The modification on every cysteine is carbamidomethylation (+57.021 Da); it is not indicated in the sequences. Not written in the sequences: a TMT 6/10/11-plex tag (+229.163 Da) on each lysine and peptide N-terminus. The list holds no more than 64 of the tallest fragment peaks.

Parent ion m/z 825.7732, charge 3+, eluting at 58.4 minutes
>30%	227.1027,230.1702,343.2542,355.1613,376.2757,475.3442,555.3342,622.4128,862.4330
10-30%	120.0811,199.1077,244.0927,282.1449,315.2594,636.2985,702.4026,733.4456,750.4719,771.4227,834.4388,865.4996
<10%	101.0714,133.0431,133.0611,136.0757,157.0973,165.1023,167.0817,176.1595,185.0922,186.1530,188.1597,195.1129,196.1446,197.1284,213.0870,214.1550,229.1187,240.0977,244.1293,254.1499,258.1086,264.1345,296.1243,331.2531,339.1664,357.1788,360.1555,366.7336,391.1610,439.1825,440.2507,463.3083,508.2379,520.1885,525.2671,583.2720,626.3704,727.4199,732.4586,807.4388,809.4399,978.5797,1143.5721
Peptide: IPDFCPPSPEQIDQFVK
Reliability: high, 99%
Not ruled out: nothing close
Modified residues: only the fixed ones | Calculated mass: 2474.2921 Da | Matched intensity: 87% | Bonds covered: 11 of 16 | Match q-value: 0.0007 | Taxon: Mus musculus | Measured neutral mass: 2474.298 Da
Fragment assignments: y1 (376.2757), intact tag (230.1702), y2 (475.3442), b1 (343.2542), b3 (555.3342), b5 (862.4330), internal PEQ (355.1613), y3 (622.4128), internal PE (227.1027), internal PPS (282.1449), a1 (315.2594), imm F (120.0811), y5 (865.4996), b4 (702.4026), a5 (834.4388), internal PE-CO (199.1077), y4 (750.4719), y4-NH3 (733.4456), internal PPSPEQ (636.2985), internal DQ (244.0927), internal PS (185.0922), imm C(cam) (133.0431), internal PP (195.1129), imm Q (101.0714), internal PPS-H2O (264.1345), internal PD (213.0870), internal PS-CO (157.0973), y6 (978.5797), internal PEQID (583.2720), internal EQ-H2O (240.0977), internal PPSPE (508.2379), b8 (1143.5721), internal QID (357.1788), internal PS-H2O (167.0817), internal ID (229.1187), internal DQF (391.1610), y12²⁺ (807.4388), internal EQ (258.1086), internal PDFC (520.1885), internal PDF (360.1555), y4-H2O (732.4586)

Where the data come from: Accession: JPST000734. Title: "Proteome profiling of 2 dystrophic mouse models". Sample species: Mus musculus. Conditions of this sample: strain: C57BL/6 background; material: tibialis anterior muscle; health: mixed: healthy and Duchenne muscular dystrophy models; time: 80 weeks of age; multiplexed genotypes: wild type, mdx, mdx52 (3 mice each); fraction: IEF fraction 19. The enzyme used for digestion was trypsin. MS2 spectra: HCD, acquired on Q Exactive.